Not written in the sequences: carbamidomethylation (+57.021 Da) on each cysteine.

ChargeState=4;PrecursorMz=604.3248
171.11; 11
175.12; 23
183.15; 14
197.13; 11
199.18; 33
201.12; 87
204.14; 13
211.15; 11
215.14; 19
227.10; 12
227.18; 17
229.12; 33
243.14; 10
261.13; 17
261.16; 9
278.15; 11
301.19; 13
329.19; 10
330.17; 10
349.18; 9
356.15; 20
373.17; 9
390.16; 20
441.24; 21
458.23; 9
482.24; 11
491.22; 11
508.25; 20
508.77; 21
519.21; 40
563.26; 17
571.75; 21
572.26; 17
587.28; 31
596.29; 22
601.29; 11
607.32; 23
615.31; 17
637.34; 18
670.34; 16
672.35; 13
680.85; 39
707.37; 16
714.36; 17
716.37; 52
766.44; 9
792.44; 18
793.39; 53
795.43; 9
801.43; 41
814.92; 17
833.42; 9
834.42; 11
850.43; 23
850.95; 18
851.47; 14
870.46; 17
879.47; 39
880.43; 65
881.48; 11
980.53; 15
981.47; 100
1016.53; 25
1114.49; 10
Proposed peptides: {"ITEGDVVVGIASSGLHSNGFSLVR": 0.99}
Modified residues: none
Formula: C105H172N30O35
Precursor mass error: +4.1 ppm
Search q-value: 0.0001
Organism: Homo sapiens
Labelled peaks:
171.11; 11 (none)
175.12; 23 (y(1))
183.15; 14 (none)
197.13; 11 (b(2)-H2O)
199.18; 33 (none)
201.12; 87 (none)
204.14; 13 (none)
211.15; 11 (none)
215.14; 19 (b(2))
227.10; 12 (none)
227.18; 17 (none)
229.12; 33 (none)
243.14; 10 (none)
261.13; 17 (none)
261.16; 9 (none)
278.15; 11 (none)
301.19; 13 (none)
329.19; 10 (none)
330.17; 10 (none)
349.18; 9 (none)
356.15; 20 (none)
373.17; 9 (none)
390.16; 20 (none)
441.24; 21 (none)
458.23; 9 (none)
482.24; 11 (none)
491.22; 11 (none)
508.25; 20 (none)
508.77; 21 (y(9)++)
519.21; 40 (none)
563.26; 17 (none)
571.75; 21 (none)
572.26; 17 (none)
587.28; 31 (none)
596.29; 22 (none)
601.29; 11 (none)
607.32; 23 (none)
615.31; 17 (b(6))
637.34; 18 (y(12)++)
670.34; 16 (none)
672.35; 13 (y(13)-NH3++)
680.85; 39 (y(13)++)
707.37; 16 (y(14)-H2O++)
714.36; 17 (b(7))
716.37; 52 (y(14)++)
766.44; 9 (none)
792.44; 18 (y(7))
793.39; 53 (none)
795.43; 9 (b(8)-H2O)
801.43; 41 (y(16)++)
814.92; 17 (none)
833.42; 9 (none)
834.42; 11 (none)
850.43; 23 (none)
850.95; 18 (y(17)++)
851.47; 14 (none)
870.46; 17 (b(9))
879.47; 39 (y(8))
880.43; 65 (none)
881.48; 11 (none)
980.53; 15 (none)
981.47; 100 (none)
1016.53; 25 (y(9))
1114.49; 10 (none)
Probable second peptide in the scan: DLTSWVTEMK (2+, m/z 605.30): b(2) at 229.12; y(2) at 278.15; b(3) at 330.17; y(4) at 508.25; y(5) at 607.32; y(6) at 793.39; y(7) at 880.43; y(8) at 981.47

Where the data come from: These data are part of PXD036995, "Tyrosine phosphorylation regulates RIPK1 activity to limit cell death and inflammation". Organism of origin: Homo sapiens. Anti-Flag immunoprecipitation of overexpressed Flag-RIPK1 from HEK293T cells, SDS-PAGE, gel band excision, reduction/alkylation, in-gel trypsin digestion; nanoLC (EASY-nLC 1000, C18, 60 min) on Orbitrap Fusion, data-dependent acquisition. Recorded for this sample: strain: HEK293T; material: cells; genotype: overexpression of Flag-tagged human RIPK1; treatment: anti-Flag pull-down of Flag-RIPK1; extract: anti-Flag immunoprecipitate, in-gel tryptic digest. Enzyme used for proteolysis: trypsin. Acquired on Orbitrap Fusion with HCD.